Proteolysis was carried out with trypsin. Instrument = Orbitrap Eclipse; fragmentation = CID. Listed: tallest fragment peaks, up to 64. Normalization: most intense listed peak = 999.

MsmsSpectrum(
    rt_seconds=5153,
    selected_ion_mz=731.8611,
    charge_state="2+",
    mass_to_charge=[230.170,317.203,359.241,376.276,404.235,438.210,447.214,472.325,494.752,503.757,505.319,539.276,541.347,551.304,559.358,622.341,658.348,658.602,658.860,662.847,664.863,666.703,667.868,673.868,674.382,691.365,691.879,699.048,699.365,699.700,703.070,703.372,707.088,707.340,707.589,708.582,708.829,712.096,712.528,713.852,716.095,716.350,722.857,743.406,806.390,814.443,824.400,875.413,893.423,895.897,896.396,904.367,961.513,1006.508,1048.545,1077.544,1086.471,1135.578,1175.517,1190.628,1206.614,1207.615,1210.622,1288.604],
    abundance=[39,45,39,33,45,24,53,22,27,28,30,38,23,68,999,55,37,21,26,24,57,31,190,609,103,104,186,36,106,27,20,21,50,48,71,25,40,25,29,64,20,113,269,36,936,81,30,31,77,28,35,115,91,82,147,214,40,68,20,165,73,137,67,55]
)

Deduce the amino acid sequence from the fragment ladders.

In neutral form, the 2+ precursor at m/z 731.8611 has a mass of 1461.708 Da.

Start at 19.018 (water plus a proton) and follow the y series from the C-terminus:
y? 359.241: +340.223 = an unresolved gap
y? 472.325: +113.084 = L/I
y? 559.358: +87.033 = S
y? 674.382: +115.024 = D
From the last y ion up to MH+: 788.33 = an unresolved gap

b ions in order from the N-terminus, measured from a proton (1.007):
b1 317.203: +316.196 = S with the terminal +229.16
b2 404.235: +87.032 = S
b3 551.304: +147.069 = F
b4 622.341: +71.037 = A
b? 904.367: +282.026 = an unresolved gap
b? 1175.517: +271.150 = an unresolved gap
b? 1288.604: +113.087 = L/I
From the last b ion up to MH+ less water: 156.10 = R

Across the two ladders, b 622.341 to the complement of y 674.382: 167.00 = S(+79.97)
Across the two ladders, b 1175.517 to the complement of y 359.241: 71.04 = A

With a calculated mass of 1461.707 Da, [TMT6plex]-SSFAS[Phospho]DSLAIR is the matched peptide. The masses do not tell L from I, so that choice is not read from the ladders.

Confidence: 0.99
Peak labels: intact tag at 230.170 | b1 at 317.203 | y3 at 359.241 | b2 at 404.235 | y4 at 472.325 | y5-H2O at 541.347 | b3 at 551.304 | y5 at 559.358 | b4 at 622.341 | y6 at 674.382 | b5-H3PO4 at 691.365 | precursor-H2O++ at 722.857 | y7-H3PO4 at 743.406 | b6-H3PO4 at 806.390 | y8-H3PO4 at 814.443 | b7-H3PO4 at 893.423 | b6 at 904.367 | y9-H3PO4 at 961.513 | b8-H3PO4 at 1006.508 | y10-H3PO4 at 1048.545 | b9-H3PO4 at 1077.544 | b8-H2O at 1086.471 | b9 at 1175.517 | b10-H3PO4 at 1190.628 | b10 at 1288.604